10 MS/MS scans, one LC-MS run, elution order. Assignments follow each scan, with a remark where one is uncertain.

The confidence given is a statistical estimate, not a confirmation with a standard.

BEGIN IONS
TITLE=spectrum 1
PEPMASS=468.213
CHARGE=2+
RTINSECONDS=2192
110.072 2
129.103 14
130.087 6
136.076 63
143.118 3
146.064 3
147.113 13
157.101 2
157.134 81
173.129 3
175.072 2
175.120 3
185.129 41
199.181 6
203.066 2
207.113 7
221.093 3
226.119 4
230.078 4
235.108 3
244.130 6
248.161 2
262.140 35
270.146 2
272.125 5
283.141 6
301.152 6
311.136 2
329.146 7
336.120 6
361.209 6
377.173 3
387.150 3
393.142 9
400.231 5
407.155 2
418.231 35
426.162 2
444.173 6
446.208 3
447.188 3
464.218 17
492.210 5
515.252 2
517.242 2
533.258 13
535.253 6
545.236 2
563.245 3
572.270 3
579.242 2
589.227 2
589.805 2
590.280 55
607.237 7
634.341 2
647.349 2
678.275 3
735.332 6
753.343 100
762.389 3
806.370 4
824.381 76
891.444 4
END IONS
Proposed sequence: none found
Neutral mass: 934.411 Da

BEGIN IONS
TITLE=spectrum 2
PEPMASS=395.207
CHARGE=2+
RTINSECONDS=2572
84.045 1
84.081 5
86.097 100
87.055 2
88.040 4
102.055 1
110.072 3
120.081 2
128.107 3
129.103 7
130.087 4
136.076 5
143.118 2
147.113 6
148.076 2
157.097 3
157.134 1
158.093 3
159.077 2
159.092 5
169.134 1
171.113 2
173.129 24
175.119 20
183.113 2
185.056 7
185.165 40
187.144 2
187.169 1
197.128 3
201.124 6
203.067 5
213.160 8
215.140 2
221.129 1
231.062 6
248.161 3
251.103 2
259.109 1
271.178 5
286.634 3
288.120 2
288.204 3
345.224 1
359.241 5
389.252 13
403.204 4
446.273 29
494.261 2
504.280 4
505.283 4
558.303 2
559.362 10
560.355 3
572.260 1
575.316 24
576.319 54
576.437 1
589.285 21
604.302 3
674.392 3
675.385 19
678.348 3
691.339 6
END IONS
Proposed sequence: DDISAIR [fairly high, 95%]
Calculated mass: 788.4028 Da
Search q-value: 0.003
Neutral mass: 788.399 Da
Identified fragments:
86.097 imm L/I
88.040 a1
158.093 y1-NH3
175.119 y1
203.067 a2
231.062 b2
271.178 y2-NH3
288.204 y2
359.241 y3
446.273 y4
559.362 y5

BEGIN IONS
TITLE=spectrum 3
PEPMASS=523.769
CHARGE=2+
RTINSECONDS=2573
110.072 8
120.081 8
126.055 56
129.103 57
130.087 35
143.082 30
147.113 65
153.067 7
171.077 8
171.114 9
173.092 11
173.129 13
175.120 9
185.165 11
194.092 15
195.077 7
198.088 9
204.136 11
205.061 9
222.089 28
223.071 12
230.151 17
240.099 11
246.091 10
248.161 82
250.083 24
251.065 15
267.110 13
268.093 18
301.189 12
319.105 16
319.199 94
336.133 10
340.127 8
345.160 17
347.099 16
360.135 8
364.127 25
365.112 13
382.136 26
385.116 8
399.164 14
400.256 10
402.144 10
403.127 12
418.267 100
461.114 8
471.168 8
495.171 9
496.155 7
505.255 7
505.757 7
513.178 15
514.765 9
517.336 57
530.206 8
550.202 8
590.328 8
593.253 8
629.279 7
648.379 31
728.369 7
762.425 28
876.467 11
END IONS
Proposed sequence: unassigned
Neutral mass: 1045.523 Da

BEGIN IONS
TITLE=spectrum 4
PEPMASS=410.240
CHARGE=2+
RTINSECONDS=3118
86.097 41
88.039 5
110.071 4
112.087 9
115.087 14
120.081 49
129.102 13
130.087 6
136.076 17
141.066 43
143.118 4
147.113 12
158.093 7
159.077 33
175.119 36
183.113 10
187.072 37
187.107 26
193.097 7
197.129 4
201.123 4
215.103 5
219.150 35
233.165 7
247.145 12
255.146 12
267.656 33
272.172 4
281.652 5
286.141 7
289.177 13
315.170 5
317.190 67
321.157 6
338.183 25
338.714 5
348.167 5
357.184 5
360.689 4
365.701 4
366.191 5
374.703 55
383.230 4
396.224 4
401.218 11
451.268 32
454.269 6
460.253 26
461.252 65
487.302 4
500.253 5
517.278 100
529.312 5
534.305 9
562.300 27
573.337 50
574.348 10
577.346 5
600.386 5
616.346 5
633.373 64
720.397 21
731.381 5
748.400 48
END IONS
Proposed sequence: VFISTPR [medium, 80%]
Neutral mass: 818.465 Da
Identified fragments:
86.097 imm L/I
112.087 imm R-NH3
120.081 imm F
158.093 y1-NH3
175.119 y1
219.150 a2
247.145 b2
255.146 y2-NH3
272.172 y2
286.141 internal STP
460.253 y4
573.337 y5

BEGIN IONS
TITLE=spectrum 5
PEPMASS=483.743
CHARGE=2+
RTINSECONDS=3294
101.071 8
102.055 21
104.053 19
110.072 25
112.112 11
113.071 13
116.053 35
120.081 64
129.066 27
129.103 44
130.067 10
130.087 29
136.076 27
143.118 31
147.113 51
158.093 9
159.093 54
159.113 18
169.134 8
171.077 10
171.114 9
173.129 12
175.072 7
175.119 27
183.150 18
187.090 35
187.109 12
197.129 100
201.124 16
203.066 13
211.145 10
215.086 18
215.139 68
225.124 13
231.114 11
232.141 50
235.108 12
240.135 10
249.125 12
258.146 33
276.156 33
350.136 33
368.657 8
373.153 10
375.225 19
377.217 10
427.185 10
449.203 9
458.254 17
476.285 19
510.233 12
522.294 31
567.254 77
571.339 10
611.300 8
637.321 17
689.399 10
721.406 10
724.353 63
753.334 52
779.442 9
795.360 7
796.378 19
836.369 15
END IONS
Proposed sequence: EISDFVEK [high, 99%]
Calculated mass: 965.4706 Da
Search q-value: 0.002
Neutral mass: 965.471 Da
Identified fragments:
102.055 a1
120.081 imm F
129.103 y1-H2O
130.087 y1-NH3
147.113 y1
215.139 a2
225.124 b2-H2O
258.146 y2-H2O
276.156 y2
350.136 internal SDF
375.225 y3
427.185 b4-H2O
449.203 internal SDFV
522.294 y4
637.321 y5
724.353 y6

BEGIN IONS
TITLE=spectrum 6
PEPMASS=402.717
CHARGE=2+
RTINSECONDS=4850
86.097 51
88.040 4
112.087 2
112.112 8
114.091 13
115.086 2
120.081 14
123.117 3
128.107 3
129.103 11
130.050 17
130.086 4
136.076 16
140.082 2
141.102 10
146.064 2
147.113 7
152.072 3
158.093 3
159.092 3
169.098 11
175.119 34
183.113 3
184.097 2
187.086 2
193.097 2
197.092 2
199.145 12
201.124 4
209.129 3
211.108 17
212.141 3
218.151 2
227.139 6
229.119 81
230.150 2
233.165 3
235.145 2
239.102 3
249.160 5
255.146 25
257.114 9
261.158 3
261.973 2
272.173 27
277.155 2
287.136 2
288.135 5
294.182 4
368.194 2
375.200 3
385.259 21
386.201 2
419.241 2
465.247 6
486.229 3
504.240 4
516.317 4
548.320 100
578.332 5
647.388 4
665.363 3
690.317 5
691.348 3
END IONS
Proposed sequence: unassigned
Neutral mass: 803.419 Da

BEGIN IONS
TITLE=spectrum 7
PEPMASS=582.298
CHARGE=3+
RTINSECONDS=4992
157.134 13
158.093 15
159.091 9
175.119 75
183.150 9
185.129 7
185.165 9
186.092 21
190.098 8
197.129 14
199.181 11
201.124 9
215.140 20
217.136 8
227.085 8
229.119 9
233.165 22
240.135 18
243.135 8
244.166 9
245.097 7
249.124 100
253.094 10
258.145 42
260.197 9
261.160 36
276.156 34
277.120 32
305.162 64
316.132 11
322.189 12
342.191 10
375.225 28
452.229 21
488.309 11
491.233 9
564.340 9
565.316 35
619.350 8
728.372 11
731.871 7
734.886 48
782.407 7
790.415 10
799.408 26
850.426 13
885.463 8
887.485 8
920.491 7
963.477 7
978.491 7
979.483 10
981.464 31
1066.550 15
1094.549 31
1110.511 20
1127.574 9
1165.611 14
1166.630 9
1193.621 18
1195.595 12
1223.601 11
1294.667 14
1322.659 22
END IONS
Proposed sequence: FEANRPFTYMIVEK [high, 98%]
Calculated mass: 1743.8654 Da
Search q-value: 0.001
Neutral mass: 1743.872 Da
Identified fragments:
249.124 a2
258.145 y2-H2O
276.156 y2
277.120 b2
342.191 internal ANR
375.225 y3
488.309 y4
619.350 y5
734.886 y12++
782.407 y6
799.408 y13++
963.477 b8
1127.574 y9

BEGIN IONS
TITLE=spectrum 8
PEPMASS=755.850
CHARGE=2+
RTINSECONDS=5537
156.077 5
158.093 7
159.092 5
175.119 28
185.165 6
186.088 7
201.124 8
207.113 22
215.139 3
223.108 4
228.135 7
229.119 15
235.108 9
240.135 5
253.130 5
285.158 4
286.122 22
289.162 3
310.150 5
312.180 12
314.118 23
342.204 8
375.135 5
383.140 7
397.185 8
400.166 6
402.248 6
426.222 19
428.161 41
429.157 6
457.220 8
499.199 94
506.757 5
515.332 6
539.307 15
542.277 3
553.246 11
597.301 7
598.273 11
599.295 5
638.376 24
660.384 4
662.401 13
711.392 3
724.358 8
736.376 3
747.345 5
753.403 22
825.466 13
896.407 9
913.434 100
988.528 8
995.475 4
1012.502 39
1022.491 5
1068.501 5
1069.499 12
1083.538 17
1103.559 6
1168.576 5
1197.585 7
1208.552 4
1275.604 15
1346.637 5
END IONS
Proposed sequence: unknown
Neutral mass: 1509.685 Da
Seems to contain ions of: YAGDDYYFIINR, charge 2, m/z 755.36; its peaks: y1 175.119, b2 235.108, y2 289.162, y3 402.248, y4 515.332, y5 662.401, y6 825.466, y7 988.528, y8 1103.559, y10 1275.604, y11 1346.637

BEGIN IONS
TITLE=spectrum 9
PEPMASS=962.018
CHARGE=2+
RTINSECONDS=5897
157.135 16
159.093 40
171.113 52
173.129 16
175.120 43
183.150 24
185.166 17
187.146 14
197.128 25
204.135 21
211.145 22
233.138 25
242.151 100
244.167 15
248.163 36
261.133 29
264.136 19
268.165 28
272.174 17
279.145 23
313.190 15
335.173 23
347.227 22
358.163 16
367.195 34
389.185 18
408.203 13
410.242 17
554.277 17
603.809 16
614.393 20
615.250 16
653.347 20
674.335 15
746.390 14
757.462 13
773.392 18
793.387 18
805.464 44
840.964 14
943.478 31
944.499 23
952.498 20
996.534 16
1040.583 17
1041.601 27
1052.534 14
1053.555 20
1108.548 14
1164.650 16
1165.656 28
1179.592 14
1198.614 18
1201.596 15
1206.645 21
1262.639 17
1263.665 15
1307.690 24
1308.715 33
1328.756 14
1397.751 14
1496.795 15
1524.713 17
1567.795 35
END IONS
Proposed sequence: not identified
Neutral mass: 1922.021 Da

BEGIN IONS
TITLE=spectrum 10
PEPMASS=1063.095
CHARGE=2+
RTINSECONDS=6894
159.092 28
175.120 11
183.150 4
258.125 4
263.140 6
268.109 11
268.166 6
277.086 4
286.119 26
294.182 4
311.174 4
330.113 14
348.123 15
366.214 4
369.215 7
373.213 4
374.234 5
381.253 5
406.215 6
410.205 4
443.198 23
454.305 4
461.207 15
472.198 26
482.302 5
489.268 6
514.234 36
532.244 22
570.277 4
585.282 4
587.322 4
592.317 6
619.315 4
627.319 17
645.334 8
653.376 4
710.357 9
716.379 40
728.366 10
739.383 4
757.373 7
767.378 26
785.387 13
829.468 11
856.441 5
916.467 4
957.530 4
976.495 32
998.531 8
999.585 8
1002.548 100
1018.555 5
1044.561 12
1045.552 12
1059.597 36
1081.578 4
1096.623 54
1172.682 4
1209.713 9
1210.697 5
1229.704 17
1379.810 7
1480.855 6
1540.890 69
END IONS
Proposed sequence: LSNIC[+57.0215]KLSIPQILEARNR [low, 55%] or GM[+15.9949]AALALTGLLPAVLPNVC[+57.0215]VK via the M+1 peak [very low, 5%]
Neutral mass: 2124.175 Da
Identified fragments (first sequence):
175.120 y1
570.277 b5-H2O
645.334 y5
716.379 b6
829.468 b7
999.585 y8
1096.623 y9
1209.713 y10
1480.855 b13

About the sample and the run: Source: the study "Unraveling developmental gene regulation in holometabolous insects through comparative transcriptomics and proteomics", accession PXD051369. Species of origin: Bombyx mori. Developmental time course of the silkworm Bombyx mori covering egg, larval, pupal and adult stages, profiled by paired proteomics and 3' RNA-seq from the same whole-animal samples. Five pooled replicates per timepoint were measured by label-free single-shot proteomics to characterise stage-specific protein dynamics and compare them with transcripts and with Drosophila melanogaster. Sample conditions: material: whole animal; time: pupa, day 3 post-pupation; stage: pupa. Enzymatic digestion was performed using trypsin. Note that the data were acquired on Orbitrap Exploris 480 with HCD fragmentation.